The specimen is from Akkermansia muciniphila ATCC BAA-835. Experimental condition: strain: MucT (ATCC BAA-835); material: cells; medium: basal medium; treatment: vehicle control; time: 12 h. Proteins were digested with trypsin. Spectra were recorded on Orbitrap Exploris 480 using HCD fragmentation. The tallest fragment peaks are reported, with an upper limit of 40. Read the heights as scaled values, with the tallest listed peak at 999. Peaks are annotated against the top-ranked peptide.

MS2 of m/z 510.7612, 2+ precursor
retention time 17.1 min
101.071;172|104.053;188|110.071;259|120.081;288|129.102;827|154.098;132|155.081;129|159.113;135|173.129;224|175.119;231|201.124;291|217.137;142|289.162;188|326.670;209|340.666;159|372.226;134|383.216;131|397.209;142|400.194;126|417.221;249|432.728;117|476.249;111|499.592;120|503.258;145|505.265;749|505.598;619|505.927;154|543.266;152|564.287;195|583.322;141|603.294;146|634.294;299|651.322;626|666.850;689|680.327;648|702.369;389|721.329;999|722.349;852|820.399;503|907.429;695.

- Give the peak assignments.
  y1 (175.119); y4 (503.258); y5 (634.294); y6 (721.329); y7 (820.399); y8 (907.429); b2 (201.124); a2 (173.129); Imm-Q (101.071); Imm-M (104.053)

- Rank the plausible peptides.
  ISVSMEQAR
ID confidence: very high, 99%